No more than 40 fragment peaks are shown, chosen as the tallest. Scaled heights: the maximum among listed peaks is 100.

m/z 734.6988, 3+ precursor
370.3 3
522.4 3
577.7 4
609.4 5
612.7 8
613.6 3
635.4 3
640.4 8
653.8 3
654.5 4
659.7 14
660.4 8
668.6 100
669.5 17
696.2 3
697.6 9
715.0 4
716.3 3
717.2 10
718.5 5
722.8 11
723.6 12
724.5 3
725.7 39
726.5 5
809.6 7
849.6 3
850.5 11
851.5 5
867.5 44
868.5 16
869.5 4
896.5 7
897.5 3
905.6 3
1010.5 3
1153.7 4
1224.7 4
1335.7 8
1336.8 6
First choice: VPNTNNVQPGGNNSSLSFLDK (confidence 0.90)
Precursor mass error: +1.5 ppm
Share of listed intensity explained: 64%
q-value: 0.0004
Protein match: Permease (CD630_27040, Q183D7)
Position in protein: 2-22
Protein's organism: Clostridioides difficile
Order taken from the database: V1-N6, V7-Q8, P9-N12, S15-L16, F18-K21
Annotation: {"y(4)": 522.4, "y(5)": 609.4, "b(6)": 640.4, "y(13)-H2O²⁺ or y(13)-NH3²⁺": 659.7, "y(13)²⁺": 668.6, "b(14)²⁺": 697.6, "y(14)-H2O²⁺": 723.6, "y(7)": 809.6, "b(8)-H2O": 849.6, "b(8)-NH3": 850.5, "b(8)-NH3 13C": 851.5, "b(8)": 867.5, "b(8) 13C": 868.5, "y(8)": 896.5, "y(8) 13C": 897.5, "b(18)-H2O²⁺": 905.6, "y(9)": 1010.5, "y(13)": 1335.7, "y(13) 13C": 1336.8}

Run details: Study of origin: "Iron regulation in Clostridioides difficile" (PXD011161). Sample from Clostridioides difficile 050-P50-2011. Sample details: material: cells (cytoplasmic proteome); genotype: wild type; treatment: high iron; dose: 15 µM iron; time: exponential growth phase; medium: Clostridium difficile minimal medium (CDMM). Proteins were proteolysed with trypsin. Precursors were fragmented using CID; instrument: LTQ Orbitrap Elite. MS2 resolution: low (0.5 m/z tolerance).